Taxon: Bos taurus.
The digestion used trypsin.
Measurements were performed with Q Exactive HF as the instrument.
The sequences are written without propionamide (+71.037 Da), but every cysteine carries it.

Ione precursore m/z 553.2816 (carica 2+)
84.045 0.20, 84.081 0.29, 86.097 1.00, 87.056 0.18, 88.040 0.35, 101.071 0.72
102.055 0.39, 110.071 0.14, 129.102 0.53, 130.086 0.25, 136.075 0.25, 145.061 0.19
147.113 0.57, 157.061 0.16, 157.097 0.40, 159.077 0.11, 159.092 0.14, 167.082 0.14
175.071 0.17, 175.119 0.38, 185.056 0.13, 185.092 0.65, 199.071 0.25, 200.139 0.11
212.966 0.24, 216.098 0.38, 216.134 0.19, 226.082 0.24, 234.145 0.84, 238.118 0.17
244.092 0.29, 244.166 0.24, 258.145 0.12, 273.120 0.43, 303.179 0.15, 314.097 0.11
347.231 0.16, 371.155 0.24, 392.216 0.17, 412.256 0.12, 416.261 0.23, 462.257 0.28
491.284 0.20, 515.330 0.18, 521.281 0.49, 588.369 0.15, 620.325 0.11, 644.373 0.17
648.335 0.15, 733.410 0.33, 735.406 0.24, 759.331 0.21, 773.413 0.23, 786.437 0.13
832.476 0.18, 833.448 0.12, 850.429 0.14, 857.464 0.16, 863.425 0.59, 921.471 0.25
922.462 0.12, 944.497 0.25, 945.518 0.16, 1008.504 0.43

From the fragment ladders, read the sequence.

The precursor at m/z 553.2816, charge 2+, has a neutral mass of 1104.549 Da.

Stepping through the y ions from the C-terminus, beginning from water plus a proton (19.018):
y1 147.113: +128.095 = K
y2 234.145: +87.032 = S
y3 347.231: +113.086 = L/I
y 588.369: +241.138 = a gap, perhaps L/I + Q
y 735.406: +147.037 = M(+15.99)
y 850.429: +115.023 = D
y 921.471: +71.042 = A
y 1008.504: +87.033 = S
The gap from the last y ion to the whole peptide (MH+) is 97.05, which corresponds to P

b series, reading in from the N-terminus, initial value a proton (1.007):
b2 185.092: +184.085 = a gap, perhaps P + S
b 371.155: +186.063 = a gap, perhaps W, or A + D, or E + G
b 759.331: +388.176 = a stretch of undetermined residues
The whole peptide (MH+ - H2O) lies 328.21 above the last b ion, matching a stretch of undetermined residues

Combined: PSADM(+15.99)[241.138]LSK. These steps give only the mass of each gap. I and L are not distinguished.

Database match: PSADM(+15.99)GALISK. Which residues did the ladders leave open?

GAL accounts for the 241.138 gap (calc. 241.143).
Its calculated mass is 1104.549 Da, and the precursor gives 1104.549.

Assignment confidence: 0.99
What each peak is:
m/z 147.11: y_1
m/z 234.15: y_2
m/z 347.23: y_3
m/z 588.37: y_6
m/z 735.41: y_7
m/z 850.43: y_8
m/z 921.47: y_9
m/z 1008.50: y_10
m/z 185.09: b_2
m/z 371.16: b_4
m/z 759.33: b_8
m/z 129.10: y_1-H2O
m/z 130.09: y_1-NH3
m/z 216.13: y_2-H2O
m/z 786.44: y_8-CH4SO
m/z 167.08: b_2-H2O
m/z 238.12: b_3-H2O
m/z 157.10: a_2
m/z 521.28: precursor-CH4SO^2+
m/z 84.08: imm. K-NH3
m/z 86.10: imm. L/I
m/z 88.04: imm. D